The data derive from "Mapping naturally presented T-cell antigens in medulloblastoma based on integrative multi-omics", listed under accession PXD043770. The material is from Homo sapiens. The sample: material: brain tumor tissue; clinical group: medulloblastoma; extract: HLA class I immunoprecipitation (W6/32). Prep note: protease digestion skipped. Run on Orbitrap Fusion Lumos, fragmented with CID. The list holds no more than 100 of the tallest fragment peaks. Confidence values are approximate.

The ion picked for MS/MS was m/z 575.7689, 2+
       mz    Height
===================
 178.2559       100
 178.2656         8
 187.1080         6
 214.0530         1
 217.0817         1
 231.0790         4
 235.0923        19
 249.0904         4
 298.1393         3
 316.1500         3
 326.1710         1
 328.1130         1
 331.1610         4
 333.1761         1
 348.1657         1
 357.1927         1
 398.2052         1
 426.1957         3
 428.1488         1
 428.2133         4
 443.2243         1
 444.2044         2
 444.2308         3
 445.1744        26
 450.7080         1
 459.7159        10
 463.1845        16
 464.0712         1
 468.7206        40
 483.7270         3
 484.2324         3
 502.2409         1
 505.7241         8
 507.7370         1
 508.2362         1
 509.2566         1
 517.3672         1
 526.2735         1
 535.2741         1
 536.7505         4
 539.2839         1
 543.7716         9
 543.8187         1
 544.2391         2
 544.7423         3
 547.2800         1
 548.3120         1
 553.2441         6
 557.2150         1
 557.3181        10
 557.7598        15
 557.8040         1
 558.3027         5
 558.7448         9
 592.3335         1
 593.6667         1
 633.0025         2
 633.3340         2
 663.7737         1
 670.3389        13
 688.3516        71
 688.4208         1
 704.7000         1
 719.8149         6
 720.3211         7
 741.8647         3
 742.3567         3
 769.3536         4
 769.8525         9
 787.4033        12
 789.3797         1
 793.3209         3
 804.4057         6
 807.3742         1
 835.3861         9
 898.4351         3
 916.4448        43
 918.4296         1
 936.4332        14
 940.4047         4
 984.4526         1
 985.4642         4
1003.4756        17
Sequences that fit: {"DVTM(ox)PKVESE": 0.99}
PTMs: oxidation on M4
Monoisotopic mass: 1149.5224 Da
Precursor mass error: +0.8 ppm
Backbone bonds with an ion: 6 of 9
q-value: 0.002
Source protein: Neuroblast differentiation-associated protein AHNAK (AHNAK, Q09666)
Protein's organism: Homo sapiens
Residues whose order the peaks leave open: D1-V2, P5-V7
Ions assigned: 187.1080 is a2 | 217.0817 is y2-H2O | 231.0790 is int. TM(ox)-H2O | 235.0923 is y2 | 249.0904 is int. TM(ox) | 298.1393 is b3-H2O | 316.1500 is b3 | 445.1744 is b4-H2O | 459.7159 is y8-H2O++ | 463.1845 is b4 | 468.7206 is y8++ | 502.2409 is b9++ | 543.7716 is parent-CH4SO++ | 670.3389 is y6-H2O | 688.3516 is y6 | 787.4033 is b7 | 835.3861 is y7 | 898.4351 is b8-H2O | 916.4448 is b8 | 918.4296 is y8-H2O | 936.4332 is y8 | 985.4642 is b9-H2O | 1003.4756 is b9